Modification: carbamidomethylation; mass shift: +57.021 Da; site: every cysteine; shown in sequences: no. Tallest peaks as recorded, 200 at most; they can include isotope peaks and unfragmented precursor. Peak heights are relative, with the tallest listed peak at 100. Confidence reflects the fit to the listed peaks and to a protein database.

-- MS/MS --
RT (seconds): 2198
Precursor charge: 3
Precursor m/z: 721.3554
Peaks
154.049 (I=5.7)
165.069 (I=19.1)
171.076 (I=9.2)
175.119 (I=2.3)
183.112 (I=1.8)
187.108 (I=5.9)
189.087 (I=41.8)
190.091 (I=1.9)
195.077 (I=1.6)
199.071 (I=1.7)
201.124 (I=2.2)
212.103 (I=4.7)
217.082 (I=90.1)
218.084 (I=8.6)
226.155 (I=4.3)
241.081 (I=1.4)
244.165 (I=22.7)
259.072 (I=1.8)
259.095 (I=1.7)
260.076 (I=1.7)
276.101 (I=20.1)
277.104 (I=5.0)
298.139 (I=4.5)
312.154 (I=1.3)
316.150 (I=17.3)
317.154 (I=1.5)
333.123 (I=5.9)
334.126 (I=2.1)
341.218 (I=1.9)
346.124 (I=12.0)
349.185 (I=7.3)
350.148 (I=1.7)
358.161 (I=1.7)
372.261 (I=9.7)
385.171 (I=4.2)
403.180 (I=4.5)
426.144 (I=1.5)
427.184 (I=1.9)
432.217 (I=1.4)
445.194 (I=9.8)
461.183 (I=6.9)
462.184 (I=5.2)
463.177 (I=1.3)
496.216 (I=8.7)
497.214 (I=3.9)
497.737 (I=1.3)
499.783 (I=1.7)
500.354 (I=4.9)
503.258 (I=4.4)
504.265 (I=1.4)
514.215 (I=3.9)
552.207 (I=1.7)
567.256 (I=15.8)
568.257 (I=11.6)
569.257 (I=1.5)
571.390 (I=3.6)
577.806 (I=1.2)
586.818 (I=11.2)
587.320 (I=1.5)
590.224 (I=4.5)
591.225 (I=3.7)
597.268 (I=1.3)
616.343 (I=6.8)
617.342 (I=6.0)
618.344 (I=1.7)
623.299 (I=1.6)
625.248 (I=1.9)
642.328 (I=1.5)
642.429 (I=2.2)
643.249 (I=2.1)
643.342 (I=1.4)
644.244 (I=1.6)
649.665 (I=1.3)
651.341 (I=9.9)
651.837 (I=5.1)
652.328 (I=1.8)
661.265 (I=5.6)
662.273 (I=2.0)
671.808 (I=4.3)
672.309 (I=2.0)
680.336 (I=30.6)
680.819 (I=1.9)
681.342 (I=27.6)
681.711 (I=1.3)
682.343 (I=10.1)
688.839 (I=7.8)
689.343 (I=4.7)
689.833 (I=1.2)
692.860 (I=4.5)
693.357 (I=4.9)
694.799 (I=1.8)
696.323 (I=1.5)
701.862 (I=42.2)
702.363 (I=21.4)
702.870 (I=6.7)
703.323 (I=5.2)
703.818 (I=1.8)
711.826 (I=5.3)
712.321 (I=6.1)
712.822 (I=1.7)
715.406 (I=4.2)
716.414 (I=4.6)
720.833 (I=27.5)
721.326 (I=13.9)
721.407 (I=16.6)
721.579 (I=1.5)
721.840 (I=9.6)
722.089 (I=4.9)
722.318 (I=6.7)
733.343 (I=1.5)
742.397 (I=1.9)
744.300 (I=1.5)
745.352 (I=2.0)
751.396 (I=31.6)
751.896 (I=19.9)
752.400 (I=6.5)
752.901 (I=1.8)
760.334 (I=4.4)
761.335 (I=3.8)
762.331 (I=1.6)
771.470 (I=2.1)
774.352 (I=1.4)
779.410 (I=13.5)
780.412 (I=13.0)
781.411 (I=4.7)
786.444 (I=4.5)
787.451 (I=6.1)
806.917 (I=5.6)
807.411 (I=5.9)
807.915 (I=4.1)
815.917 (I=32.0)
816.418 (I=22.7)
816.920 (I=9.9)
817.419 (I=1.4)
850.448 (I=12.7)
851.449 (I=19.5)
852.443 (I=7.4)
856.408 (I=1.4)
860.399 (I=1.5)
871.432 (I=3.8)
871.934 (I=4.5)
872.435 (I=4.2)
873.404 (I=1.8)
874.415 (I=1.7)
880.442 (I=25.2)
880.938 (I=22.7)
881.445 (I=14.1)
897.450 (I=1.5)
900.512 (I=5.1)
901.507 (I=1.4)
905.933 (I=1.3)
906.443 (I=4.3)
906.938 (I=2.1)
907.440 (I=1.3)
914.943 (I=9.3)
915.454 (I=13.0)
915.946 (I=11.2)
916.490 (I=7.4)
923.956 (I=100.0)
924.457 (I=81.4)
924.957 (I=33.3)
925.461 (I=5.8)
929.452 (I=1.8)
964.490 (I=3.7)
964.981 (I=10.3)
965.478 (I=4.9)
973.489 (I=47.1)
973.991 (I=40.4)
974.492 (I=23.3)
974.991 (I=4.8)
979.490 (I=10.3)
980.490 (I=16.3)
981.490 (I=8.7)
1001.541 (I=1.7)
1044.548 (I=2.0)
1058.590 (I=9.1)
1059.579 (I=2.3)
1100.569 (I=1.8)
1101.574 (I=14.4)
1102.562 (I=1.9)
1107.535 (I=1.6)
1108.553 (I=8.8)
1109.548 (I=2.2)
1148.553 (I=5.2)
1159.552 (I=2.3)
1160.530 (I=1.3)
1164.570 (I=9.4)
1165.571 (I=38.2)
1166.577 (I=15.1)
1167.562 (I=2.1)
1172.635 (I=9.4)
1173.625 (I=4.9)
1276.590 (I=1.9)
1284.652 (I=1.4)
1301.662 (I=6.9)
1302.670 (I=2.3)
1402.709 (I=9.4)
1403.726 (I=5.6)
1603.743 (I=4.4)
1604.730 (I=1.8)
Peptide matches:
1. SEVSEEVTENGTEEAAKKPK [99%]
Calculated mass: 2161.0386 Da
Mass error: +2.6 ppm
Matched intensity: 60%
Cleavages seen: 16 of 19
Protein's organism: Homo sapiens
Order not fixed by the main ion series: S1-E2, G11-T12, P19-K20
Interpreted peaks: 244.165 -> y2 +PK, 372.261 -> y3 +K, 500.354 -> y4 +K, 571.390 -> y5 +A, 642.429 -> y6 +A, 771.470 -> y7 +E, 900.512 -> y8 +E, 1058.590 -> y10 +GT, 1172.635 -> y11 +N, 586.818 -> y11 2+, 1301.662 -> y12 +E, 651.341 -> y12 2+, 1402.709 -> y13 +T, 701.862 -> y13 2+, 751.396 -> y14 2+ +V, 815.917 -> y15 2+ +E, 880.442 -> y16 2+ +E, 923.956 -> y17 2+ +S, 973.489 -> y18 2+ +V, 217.082 -> b2 +SE, 316.150 -> b3 +V, 403.180 -> b4 +S, 661.265 -> b6 +EE, 760.334 -> b7 +V, 226.155 -> y2-H2O, 577.806 -> y11-H2O 2+, 1284.652 -> y12-NH3, 642.328 -> y12-H2O 2+, 692.860 -> y13-H2O 2+, 693.357 -> y13-NH3 2+, 742.397 -> y14-H2O 2+, 806.917 -> y15-H2O 2+, 871.432 -> y16-H2O 2+, 871.934 -> y16-NH3 2+, 914.943 -> y17-H2O 2+, 915.454 -> y17-NH3 2+, 964.490 -> y18-H2O 2+, 964.981 -> y18-NH3 2+, 199.071 -> b2-H2O, 298.139 -> b3-H2O, 385.171 -> b4-H2O, 514.215 -> b5-H2O, 643.249 -> b6-H2O, 189.087 -> a2, 183.112 -> VT-H2O internal, 187.108 -> VS internal, 201.124 -> VT internal, 346.124 -> SEE internal, 358.161 -> EEV internal, 445.194 -> EVSE internal, 190.091 -> a2 isotope, 218.084 -> b2 isotope, 317.154 -> b3 isotope, 587.320 -> y11 2+ isotope, 651.837 -> y12 2+ isotope, 662.273 -> b6 isotope, 702.363 -> y13 2+ isotope, 702.870 -> y13 2+ 2nd isotope, 751.896 -> y14 2+ isotope, 752.400 -> y14 2+ 2nd isotope, 752.901 -> y14 2+ 3rd isotope, 761.335 -> b7 isotope, 762.331 -> b7 2nd isotope, 807.411 -> y15-H2O 2+ isotope, 807.915 -> y15-H2O 2+ 2nd isotope, 816.418 -> y15 2+ isotope, 816.920 -> y15 2+ 2nd isotope, 817.419 -> y15 2+ 3rd isotope, 872.435 -> y16-NH3 2+ isotope, 880.938 -> y16 2+ isotope, 881.445 -> y16 2+ 2nd isotope, 924.457 -> y17 2+ isotope, 924.957 -> y17 2+ 2nd isotope, 925.461 -> y17 2+ 3rd isotope, 965.478 -> y18-NH3 2+ isotope, 973.991 -> y18 2+ isotope, 974.492 -> y18 2+ 2nd isotope, 974.991 -> y18 2+ 3rd isotope, 1302.670 -> y12 isotope

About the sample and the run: In terms of species, the sample is from Homo sapiens. Experimental condition: strain: HEK293T; material: cells. Proteins were digested with trypsin. Frag. method: HCD.